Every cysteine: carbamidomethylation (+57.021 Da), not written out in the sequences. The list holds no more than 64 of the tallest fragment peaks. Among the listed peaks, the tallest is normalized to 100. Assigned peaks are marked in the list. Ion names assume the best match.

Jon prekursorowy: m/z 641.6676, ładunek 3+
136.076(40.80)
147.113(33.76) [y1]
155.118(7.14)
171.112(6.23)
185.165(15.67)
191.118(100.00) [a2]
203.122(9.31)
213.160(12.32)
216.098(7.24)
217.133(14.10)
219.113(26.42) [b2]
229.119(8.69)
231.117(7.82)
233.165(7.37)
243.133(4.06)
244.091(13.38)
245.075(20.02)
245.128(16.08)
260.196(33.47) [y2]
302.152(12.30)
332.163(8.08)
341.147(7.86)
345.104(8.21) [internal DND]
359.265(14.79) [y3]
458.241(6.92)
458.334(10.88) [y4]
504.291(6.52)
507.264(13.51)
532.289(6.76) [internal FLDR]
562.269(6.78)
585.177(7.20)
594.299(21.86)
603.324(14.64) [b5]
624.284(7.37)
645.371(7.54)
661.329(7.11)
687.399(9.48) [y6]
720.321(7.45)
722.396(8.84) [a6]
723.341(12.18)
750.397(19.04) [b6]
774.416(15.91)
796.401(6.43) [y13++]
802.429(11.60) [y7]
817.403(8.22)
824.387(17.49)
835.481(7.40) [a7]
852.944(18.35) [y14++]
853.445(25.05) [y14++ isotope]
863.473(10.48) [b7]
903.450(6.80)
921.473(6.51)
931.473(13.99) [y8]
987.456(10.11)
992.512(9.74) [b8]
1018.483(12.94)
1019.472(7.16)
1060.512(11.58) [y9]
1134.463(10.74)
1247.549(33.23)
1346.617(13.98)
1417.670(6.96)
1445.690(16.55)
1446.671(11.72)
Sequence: AFLDRFIEEDNDVVIK (almost certain, 99%)
Modified residues: none | Elemental formula: C87H135N21O28 | Monoisotopic mass: 1921.9785 Da | Error: +1.3 ppm | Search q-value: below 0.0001 | Protein match: Protein translocase subunit SecA (secA, Q8DSF0) | Protein's organism: Streptococcus mutans | Measured neutral mass: 1921.981 Da | Order not fixed by the main ion series: A1-F2, D4-R5, N11-D12
Another precursor seems to contribute: GNPTLEVEVYTESGAFGR [z=3] - y5 507.264, y6 594.299, y7 723.341, y8 824.387, y9 987.456

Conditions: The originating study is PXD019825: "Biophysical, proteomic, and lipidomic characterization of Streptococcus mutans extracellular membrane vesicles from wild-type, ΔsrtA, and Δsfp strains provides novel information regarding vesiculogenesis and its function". Organism of origin: Streptococcus mutans serotype C. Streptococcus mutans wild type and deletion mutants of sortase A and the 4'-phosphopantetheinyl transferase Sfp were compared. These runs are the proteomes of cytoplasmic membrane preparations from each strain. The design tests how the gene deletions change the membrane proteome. Sample conditions: material: cytoplasmic membrane; medium: Terleckyj defined medium; genotype: srtA deletion. Protein cleavage by trypsin. Spectra from Q Exactive HF.